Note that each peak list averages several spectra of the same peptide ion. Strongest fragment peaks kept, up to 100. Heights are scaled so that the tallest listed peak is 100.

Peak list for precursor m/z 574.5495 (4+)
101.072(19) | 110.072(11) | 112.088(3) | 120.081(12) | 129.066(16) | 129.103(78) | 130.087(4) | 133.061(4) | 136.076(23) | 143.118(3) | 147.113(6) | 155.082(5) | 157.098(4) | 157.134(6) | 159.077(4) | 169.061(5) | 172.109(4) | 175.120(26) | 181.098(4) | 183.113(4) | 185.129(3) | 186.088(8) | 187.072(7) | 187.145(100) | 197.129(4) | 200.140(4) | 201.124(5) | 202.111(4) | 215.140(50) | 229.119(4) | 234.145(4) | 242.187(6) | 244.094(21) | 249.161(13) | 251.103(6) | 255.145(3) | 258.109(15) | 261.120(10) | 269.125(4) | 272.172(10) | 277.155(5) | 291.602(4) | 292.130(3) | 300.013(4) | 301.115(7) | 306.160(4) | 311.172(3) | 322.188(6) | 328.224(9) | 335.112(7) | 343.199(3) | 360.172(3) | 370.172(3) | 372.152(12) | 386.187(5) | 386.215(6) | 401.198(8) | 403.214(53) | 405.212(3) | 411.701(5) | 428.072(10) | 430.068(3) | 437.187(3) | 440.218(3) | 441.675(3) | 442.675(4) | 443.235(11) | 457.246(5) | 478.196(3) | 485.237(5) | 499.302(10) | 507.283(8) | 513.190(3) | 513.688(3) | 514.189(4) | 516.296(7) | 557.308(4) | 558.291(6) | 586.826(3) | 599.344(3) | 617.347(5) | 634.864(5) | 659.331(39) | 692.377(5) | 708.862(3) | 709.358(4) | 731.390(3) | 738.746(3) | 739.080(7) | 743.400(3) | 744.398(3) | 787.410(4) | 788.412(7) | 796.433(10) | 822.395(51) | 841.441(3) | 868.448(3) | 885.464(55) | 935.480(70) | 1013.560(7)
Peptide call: AGDQIQS[+56.0262]GVDAAIKPGNTLPMR
Confidence: 0.99
Also possible: none close
Calculated monoisotopic mass: 2294.1689 Da; Matched intensity: 30%; Source protein: Large ribosomal subunit protein uL2 (rplB, P60422); Organism: Escherichia coli
Annotation: a2 (101.072), immonium R-NH3 (112.088), b2 (129.066), y1 (175.120), y3++ (202.111), b3 (244.094), int. DAA (258.109), int. PGN (269.125), int. GDQ (301.115), y2 (306.160), int. PGNT (370.172), b4 (372.152), y3-NH3 (386.187), y3 (403.214), y8++ (443.235), a5 (457.246), b5 (485.237), y9++ (507.283), y4 (516.296), y11++ (599.344), y5 (617.347), y12++ (634.864), y13++ (692.377), y6 (731.390), y7 (788.412), y8 (885.464), y9 (1013.560)

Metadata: Sample organism: Escherichia coli. Fragmentation | HCD.